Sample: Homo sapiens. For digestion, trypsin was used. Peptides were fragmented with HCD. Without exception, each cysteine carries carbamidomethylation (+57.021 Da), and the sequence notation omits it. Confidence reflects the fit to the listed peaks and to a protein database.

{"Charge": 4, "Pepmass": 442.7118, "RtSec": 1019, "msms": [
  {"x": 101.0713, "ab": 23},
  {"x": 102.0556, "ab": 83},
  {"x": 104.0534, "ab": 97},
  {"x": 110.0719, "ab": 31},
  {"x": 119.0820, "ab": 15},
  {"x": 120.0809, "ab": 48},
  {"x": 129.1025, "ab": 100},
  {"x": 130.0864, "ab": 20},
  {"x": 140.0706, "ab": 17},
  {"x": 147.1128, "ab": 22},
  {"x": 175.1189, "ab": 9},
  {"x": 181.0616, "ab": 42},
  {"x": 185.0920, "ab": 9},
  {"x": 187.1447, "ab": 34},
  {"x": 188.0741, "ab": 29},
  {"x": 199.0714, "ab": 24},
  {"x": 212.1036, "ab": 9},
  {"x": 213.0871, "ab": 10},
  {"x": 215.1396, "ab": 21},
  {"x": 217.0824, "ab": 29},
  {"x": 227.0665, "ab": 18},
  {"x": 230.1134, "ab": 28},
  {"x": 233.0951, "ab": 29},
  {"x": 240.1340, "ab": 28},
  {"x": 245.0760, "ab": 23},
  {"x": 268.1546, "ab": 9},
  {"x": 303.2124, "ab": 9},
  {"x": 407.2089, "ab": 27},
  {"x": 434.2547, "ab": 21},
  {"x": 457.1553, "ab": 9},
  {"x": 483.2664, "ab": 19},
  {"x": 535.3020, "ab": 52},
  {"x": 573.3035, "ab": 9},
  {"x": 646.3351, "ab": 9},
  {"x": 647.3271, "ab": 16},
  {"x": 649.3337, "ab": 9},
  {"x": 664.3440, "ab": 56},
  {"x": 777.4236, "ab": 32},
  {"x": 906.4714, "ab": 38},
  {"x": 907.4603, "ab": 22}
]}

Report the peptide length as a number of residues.
It has 14 residues.

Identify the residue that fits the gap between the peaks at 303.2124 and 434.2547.
Between the peaks lies a gap of 131.0423, matching methionine (M), for which the residue mass is 131.0405.

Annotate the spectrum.
101.0713 = imm. Q, 102.0556 = imm. E, 104.0534 = imm. M, 129.1025 = y1-H2O, 130.0864 = y1-NH3, 147.1128 = y1, 233.0951 = a2, 268.1546 = y4++, 303.2124 = y2, 434.2547 = y3, 535.3020 = y4, 573.3035 = y9-NH3++, 646.3351 = y5-H2O, 664.3440 = y5, 777.4236 = y6, 906.4714 = y7

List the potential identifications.
MEDETQKELETMRK - confident, 99%

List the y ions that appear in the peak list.
y1, y2, y3, y4, y5, y6 and y7.